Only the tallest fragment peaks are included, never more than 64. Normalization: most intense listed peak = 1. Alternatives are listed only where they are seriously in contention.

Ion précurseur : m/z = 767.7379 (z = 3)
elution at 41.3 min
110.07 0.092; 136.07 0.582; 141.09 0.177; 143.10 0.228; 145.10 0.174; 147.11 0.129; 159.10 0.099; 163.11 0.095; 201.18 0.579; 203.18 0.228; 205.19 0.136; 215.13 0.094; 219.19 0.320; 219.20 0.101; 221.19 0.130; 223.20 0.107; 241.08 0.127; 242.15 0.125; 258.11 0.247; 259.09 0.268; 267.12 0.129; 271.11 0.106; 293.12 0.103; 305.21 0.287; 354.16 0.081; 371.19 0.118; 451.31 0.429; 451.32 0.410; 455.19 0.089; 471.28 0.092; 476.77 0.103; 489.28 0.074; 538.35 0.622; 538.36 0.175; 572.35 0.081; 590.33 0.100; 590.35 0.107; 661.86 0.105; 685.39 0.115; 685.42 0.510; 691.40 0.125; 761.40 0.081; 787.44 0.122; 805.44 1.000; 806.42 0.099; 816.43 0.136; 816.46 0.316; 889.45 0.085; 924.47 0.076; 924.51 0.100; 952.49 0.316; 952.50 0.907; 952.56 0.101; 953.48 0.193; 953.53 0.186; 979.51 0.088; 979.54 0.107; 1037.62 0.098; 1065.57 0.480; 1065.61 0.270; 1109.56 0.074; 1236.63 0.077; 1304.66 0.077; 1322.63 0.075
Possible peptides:
1. [+304.2054]-PSTTNFLQEYMFSK[+304.2054] (0.99)
Calculated mass: 2300.1972 Da
Error: -2.3 ppm
Source protein: Mitochondrial glycoprotein (Ahy_A04g019605, A0A445DGA7)
Protein positions: 221-234
Protein's organism: Arachis hypogaea
Order taken from the database: P1-T3, Q8-E9
Peak identities: 451.32 (y_1); 538.35 (y_2); 685.42 (y_3); 816.46 (y_4); 979.51 (y_5); 1236.63 (y_7); 590.35 (b_3); 691.40 (b_4); 805.44 (b_5); 952.50 (b_6); 1065.57 (b_7); 471.28 (b_2-H2O); 1304.66 (b_9-H2O); 924.51 (a_6); 242.15 (LQ internal); 293.12 (EY internal); 371.19 (LQE internal); 136.07 (imm(Y))

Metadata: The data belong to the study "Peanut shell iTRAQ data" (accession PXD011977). The material is from Arachis hypogaea. Experimental condition: run type: fraction series; material: shell; extract: high-pH reversed-phase peptide fraction; itraq channels: mixed treatment conditions. The protease here was trypsin. Spectrometer: TripleTOF 5600.